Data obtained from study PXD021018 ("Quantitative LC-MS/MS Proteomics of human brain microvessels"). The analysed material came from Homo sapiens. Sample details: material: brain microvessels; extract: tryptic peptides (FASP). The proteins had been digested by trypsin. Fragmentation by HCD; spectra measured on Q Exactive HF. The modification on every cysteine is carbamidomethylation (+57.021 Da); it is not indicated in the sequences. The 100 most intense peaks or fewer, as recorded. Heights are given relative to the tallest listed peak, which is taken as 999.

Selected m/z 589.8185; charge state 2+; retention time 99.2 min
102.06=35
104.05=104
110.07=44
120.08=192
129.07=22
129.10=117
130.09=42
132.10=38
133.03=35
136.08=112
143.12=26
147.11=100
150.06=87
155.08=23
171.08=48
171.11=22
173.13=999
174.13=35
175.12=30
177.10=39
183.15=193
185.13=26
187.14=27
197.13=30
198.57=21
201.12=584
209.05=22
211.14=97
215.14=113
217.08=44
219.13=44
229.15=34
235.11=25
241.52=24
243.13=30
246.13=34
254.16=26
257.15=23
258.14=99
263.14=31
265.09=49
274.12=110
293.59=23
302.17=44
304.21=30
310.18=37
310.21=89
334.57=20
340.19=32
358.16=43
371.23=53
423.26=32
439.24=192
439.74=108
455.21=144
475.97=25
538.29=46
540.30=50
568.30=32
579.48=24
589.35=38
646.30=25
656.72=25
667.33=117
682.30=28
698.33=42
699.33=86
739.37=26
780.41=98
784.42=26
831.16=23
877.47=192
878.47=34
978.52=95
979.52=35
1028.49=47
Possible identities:
  SITPLEDLYK, 0.99
Mods: none
Theoretical neutral mass: 1177.6231 Da
Bond coverage: 8 of 9
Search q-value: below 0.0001
Protein match: Rab GDP dissociation inhibitor beta (GDI2, P50395)
Position in protein: 45-54
Organism: Homo sapiens
Neutral mass: 1177.622 Da
Peaks accounted for: 147.11 = y1, 310.18 = y2, 423.26 = y3, 538.29 = y4, 667.33 = y5, 780.41 = y6, 877.47 = y7, 439.24 = y7²⁺, 978.52 = y8, 201.12 = b2, 302.17 = b3, 129.10 = y1-H2O, 130.09 = y1-NH3, 173.13 = a2, 183.15 = int PL-CO, 187.14 = int IT-CO, 197.13 = int IT-H2O, 211.14 = int PL, 215.14 = int IT, 243.13 = int LE, 340.19 = int PLE, 358.16 = int LED, 455.21 = int PLED, 568.30 = int PLEDL, 102.06 = E immonium, 136.08 = Y immonium, 174.13 = a2 isotope, 439.74 = y7²⁺ isotope, 878.47 = y7 isotope, 979.52 = y8 isotope